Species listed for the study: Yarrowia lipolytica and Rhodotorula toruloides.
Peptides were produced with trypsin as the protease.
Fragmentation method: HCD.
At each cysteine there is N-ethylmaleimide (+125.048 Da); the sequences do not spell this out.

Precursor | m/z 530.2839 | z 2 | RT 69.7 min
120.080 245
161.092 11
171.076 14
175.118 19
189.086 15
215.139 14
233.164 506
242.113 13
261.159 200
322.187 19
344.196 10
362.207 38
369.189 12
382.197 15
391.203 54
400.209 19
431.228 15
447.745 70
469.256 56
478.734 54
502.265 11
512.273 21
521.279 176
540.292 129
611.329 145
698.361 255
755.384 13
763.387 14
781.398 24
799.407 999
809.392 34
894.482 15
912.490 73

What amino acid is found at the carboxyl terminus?
Arginine [R].

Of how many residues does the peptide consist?
9 residues in total.

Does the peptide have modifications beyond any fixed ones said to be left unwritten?
None to report.

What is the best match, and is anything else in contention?
  FLTSAAFFR | 0.99

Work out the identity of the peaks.
* 175.118 = y(1)
* 322.187 = y(2)
* 469.256 = y(3)
* 540.292 = y(4)
* 611.329 = y(5)
* 698.361 = y(6)
* 799.407 = y(7)
* 400.209 = y(7) 2+
* 912.490 = y(8)
* 261.159 = b(2)
* 362.207 = b(3)
* 781.398 = y(7)-H2O
* 391.203 = y(7)-H2O 2+
* 894.482 = y(8)-H2O
* 447.745 = y(8)-H2O 2+
* 344.196 = b(3)-H2O
* 431.228 = b(4)-H2O
* 502.265 = b(5)-H2O
* 233.164 = a(2)
* 521.279 = p-H2O 2+
* 161.092 = int(TS-CO)
* 171.076 = int(TS-H2O)
* 189.086 = int(TS)
* 215.139 = int(LT)
* 120.080 = imm(F)

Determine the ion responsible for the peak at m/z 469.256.
mz=469.256; ion=y(3); description=the last 3 residues (FFR), charge 1+

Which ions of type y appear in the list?
y1, y2, y3, y4, y5, y6, y7 and y8.

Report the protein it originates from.
Tubulin beta chain (RHTO0S_06e07888g, A0A061AWI8, Rhodotorula toruloides), residues 311 to 319; number of other genes with the same peptide: 2.